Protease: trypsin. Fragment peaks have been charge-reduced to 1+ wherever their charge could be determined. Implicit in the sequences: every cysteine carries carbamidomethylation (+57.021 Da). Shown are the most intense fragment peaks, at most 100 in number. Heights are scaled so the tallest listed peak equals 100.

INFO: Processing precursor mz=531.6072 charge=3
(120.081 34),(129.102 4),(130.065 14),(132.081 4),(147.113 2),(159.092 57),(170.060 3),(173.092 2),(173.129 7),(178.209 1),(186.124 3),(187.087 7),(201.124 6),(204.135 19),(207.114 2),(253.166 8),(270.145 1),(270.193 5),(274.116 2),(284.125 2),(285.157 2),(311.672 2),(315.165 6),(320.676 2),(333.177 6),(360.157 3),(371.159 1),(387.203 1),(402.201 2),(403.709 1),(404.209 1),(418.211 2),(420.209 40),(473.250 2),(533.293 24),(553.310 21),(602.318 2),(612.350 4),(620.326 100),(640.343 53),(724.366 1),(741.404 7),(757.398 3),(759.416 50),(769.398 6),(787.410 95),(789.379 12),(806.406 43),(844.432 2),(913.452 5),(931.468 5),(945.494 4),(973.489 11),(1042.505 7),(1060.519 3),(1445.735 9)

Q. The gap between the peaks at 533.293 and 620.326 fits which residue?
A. The two peaks differ by 87.033; this matches serine (S), residue mass 87.032.

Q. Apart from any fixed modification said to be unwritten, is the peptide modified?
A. Nope.

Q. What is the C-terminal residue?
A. K, that is, lysine.

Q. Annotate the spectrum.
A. y1 at 147.11 | y2 at 204.14 | y3 at 333.18 | y4 at 420.21 | y5 at 533.29 | y6 at 620.33 | y7 at 806.41 | y7²⁺ at 403.71 | b2 at 270.19 | b5 at 553.31 | b6 at 640.34 | b6²⁺ at 320.68 | b7 at 787.41 | b8 at 973.49 | b9 at 1060.52 | y1-H2O at 129.10 | y2-H2O at 186.12 | y3-H2O at 315.17 | y4-H2O at 402.20 | y6-H2O at 602.32 | y7-NH3 at 789.38 | b2-NH3 at 253.17 | b6-H2O²⁺ at 311.67 | b7-H2O at 769.40 | b9-H2O at 1042.51 | a6 at 612.35 | a7 at 759.42 | a8 at 945.49 | internal SI-CO at 173.13 | internal SI at 201.12 | internal PAD at 284.13 | internal PADS at 371.16 | internal WSI at 387.20 | immonium F at 120.08 | immonium W at 159.09

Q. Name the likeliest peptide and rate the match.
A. IRPADSFWSISEGK (confidence 99%)

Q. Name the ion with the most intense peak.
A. m/z: 620.326 | Ion: y6 | Description: the last 6 residues (SISEGK), charge 1+

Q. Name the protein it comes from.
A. NudC domain-containing protein 3 (LOC113492086, A0A7E5VA71, Trichoplusia ni), residues 223 to 236.

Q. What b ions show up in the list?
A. b2, b5, b6, b7, b8 and b9.

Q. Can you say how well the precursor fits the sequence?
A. Taking 531.6071 as the calculated m/z, the error equals +0.2 ppm.